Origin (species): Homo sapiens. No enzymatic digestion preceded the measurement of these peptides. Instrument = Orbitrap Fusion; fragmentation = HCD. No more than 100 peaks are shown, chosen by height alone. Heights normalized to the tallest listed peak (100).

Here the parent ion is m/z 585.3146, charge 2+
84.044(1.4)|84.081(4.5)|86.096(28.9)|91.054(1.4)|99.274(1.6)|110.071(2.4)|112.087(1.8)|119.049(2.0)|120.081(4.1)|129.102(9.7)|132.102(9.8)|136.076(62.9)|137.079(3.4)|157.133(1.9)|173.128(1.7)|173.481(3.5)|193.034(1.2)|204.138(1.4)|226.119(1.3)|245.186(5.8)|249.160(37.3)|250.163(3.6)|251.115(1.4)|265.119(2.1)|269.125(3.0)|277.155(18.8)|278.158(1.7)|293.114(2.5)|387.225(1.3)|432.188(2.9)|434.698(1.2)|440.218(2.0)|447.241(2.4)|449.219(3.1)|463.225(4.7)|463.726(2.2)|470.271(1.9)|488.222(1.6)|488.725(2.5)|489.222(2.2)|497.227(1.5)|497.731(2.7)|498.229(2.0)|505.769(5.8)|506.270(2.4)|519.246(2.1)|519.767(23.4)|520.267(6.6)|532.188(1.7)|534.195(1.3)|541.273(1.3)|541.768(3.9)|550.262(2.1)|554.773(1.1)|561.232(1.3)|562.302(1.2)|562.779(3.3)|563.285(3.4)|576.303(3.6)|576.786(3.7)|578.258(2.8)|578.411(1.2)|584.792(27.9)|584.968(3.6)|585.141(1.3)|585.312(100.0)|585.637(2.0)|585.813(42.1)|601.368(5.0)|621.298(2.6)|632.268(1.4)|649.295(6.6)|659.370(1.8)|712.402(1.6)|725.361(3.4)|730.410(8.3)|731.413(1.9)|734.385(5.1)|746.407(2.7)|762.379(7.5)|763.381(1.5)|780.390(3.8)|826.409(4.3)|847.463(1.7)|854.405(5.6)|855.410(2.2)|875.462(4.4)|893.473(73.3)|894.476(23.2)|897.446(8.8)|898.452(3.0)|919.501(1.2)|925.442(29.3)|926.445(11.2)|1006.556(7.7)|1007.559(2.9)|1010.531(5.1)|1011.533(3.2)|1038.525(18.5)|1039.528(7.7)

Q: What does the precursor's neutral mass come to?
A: First m/z − 1.00728, then × 2: 1168.615 Da.

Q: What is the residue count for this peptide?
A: A total of 9 residues.

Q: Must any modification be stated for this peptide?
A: Modifications to report: none.

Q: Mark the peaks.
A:
ion	m/z
y(1)	132.102
y(2)	245.186
y(5)	601.368
y(6)	730.410
y(7)	893.473
y(7)++	447.241
y(8)	1006.556
b(2)	277.155
b(3)	440.218
b(5)	725.361
b(6)	854.405
b(7)	925.442
b(7)++	463.225
b(8)	1038.525
b(8)++	519.767
y(6)-H2O	712.402
y(7)-H2O	875.462
a(2)	249.160
a(6)	826.409
a(7)	897.446
a(8)	1010.531
precursor-H2O++	576.303
precursor++	585.312
internal YE-CO	265.119
internal YE	293.114
internal REAI	470.271
internal LYER	562.302
internal YERE	578.258
imm. E-H2O	84.044
imm. L/I	86.096
imm. R-NH3	112.087
imm. Y	136.076
imm. Y iso1	137.079
a(2) iso1	250.163
b(2) iso1	278.158
b(7)++ iso1	463.726
b(8)++ iso1	520.267
precursor++ iso1	585.813
y(6) iso1	731.413
b(6) iso1	855.410
y(7) iso1	894.476
a(7) iso1	898.452
b(7) iso1	926.445
y(8) iso1	1007.559
a(8) iso1	1011.533
b(8) iso1	1039.528

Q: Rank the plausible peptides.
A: YLYEREAIL (99%)

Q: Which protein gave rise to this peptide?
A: Nitric oxide synthase-interacting protein (NOSIP, Q9Y314), residues 63 to 71.

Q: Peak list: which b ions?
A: b2, b3, b5, b6, b7 and b8.

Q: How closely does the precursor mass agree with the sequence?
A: The calculated value is m/z 585.3137, and the resulting error is +1.6 ppm.

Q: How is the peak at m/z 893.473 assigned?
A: Identity of m/z 893.473: y(7) - the last 7 residues (YEREAIL), charge 1+.